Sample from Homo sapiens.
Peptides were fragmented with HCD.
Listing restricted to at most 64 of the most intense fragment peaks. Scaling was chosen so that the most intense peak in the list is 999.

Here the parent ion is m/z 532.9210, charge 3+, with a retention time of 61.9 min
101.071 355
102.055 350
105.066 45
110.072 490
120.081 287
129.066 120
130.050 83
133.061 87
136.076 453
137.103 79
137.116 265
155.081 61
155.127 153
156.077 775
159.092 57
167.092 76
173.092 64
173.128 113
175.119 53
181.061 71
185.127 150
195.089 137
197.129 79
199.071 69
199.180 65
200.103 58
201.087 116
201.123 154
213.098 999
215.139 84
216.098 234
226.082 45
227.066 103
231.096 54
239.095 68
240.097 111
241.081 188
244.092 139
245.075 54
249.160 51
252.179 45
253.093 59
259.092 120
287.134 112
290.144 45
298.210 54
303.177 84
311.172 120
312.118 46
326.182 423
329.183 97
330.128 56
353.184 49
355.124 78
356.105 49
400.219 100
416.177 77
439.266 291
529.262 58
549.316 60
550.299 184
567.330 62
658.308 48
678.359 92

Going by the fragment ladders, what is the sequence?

With a charge of 3+, the precursor at m/z 532.9210 amounts to 1595.741 Da as a neutral molecule.

Reading the y ions from the C-terminus, with water plus a proton (19.018) as the start:
y1 156.077: +137.059 = H
y2 213.098: +57.021 = G
y3 326.182: +113.084 = L/I
y4 439.266: +113.084 = L/I
y5 567.330: +128.064 = Q
Subtracting the last y ion from MH+: 1029.42 = a gap (residues unknown)

b ladder (N-terminus first), start = proton (1.007):
b2 201.123: +200.116 = a gap, perhaps L/I + S, or T + V
b3 329.183: +128.060 = Q
b4 400.219: +71.036 = A
b5 529.262: +129.043 = E
b6 658.308: +129.046 = E

From b 658.308, y 567.330 and the neutral mass: 372.12 = a gap (residues unknown)

That gives <200.116>QAEE<372.12>QLLGH; these steps do not settle the rest. Read L as L or I.

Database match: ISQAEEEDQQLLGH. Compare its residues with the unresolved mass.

IS weighs 200.116, for the gap of 200.116.
EDQ weighs 372.128, for the gap of 372.12.
Peptide mass: 1595.743 Da (calculated).

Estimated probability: 99%
Explained peaks:
101.071: immonium Q
102.055: immonium E
110.072: immonium H
156.077: y1
173.092: internal AE-CO
173.128: a2
195.089: y2-H2O
200.103: internal QA
201.087: internal AE
201.123: b2
213.098: y2
216.098: internal SQ
227.066: internal ED-H2O
231.096: internal EE-CO
241.081: internal EE-H2O
244.092: internal DQ
245.075: internal ED
259.092: internal EE
287.134: internal SQA
311.172: b3-H2O
312.118: internal AEE-H2O
326.182: y3
329.183: b3
330.128: internal AEE
400.219: b4
416.177: internal SQAE
439.266: y4
529.262: b5
550.299: y5-NH3
567.330: y5
658.308: b6
678.359: y6-NH3